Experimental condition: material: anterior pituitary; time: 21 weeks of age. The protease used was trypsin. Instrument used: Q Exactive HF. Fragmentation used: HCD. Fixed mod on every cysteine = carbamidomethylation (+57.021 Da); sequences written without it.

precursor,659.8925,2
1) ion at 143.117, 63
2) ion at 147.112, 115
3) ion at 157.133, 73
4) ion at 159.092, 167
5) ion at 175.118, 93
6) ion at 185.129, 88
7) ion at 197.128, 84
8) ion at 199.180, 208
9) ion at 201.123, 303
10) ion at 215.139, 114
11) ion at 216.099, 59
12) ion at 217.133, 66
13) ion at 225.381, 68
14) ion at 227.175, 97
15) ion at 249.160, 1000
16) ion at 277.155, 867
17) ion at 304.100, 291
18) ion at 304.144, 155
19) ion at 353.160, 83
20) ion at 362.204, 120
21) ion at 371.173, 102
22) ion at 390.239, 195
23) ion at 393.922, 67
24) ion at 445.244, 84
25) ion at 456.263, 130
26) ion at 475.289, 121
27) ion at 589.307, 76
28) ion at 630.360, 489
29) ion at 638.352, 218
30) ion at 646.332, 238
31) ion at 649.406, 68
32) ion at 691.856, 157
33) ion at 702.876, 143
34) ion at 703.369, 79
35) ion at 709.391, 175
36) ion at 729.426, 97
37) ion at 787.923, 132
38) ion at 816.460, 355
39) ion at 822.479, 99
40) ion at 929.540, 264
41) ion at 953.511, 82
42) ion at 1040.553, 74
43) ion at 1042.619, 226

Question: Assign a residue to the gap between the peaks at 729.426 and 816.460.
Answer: Observed 87.034, residue mass 87.032, matched to serine (S).

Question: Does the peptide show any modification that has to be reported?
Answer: No, none to report.

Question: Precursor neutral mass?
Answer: The m/z less the proton mass (1.00728), all multiplied by 2, is 1317.770 Da.

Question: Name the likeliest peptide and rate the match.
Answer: YLLLSVPSWIK, 0.99

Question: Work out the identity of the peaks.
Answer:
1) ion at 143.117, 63 ?
2) ion at 147.112, 115 y1
3) ion at 157.133, 73 ?
4) ion at 159.092, 167 imm W
5) ion at 175.118, 93 ?
6) ion at 185.129, 88 ?
7) ion at 197.128, 84 internal VP
8) ion at 199.180, 208 internal LL-28
9) ion at 201.123, 303 internal LS
10) ion at 215.139, 114 ?
11) ion at 216.099, 59 ?
12) ion at 217.133, 66 ?
13) ion at 225.381, 68 ?
14) ion at 227.175, 97 internal LL
15) ion at 249.160, 1000 a2
16) ion at 277.155, 867 b2
17) ion at 304.100, 291 ?
18) ion at 304.144, 155 ?
19) ion at 353.160, 83 internal PSW-18
20) ion at 362.204, 120 ?
21) ion at 371.173, 102 internal PSW
22) ion at 390.239, 195 b3
23) ion at 393.922, 67 ?
24) ion at 445.244, 84 ?
25) ion at 456.263, 130 y8-18^2
26) ion at 475.289, 121 ?
27) ion at 589.307, 76 ?
28) ion at 630.360, 489 y5
29) ion at 638.352, 218 ?
30) ion at 646.332, 238 ?
31) ion at 649.406, 68 ?
32) ion at 691.856, 157 ?
33) ion at 702.876, 143 ?
34) ion at 703.369, 79 ?
35) ion at 709.391, 175 ?
36) ion at 729.426, 97 y6
37) ion at 787.923, 132 ?
38) ion at 816.460, 355 y7
39) ion at 822.479, 99 ?
40) ion at 929.540, 264 y8
41) ion at 953.511, 82 ?
42) ion at 1040.553, 74 ?
43) ion at 1042.619, 226 y9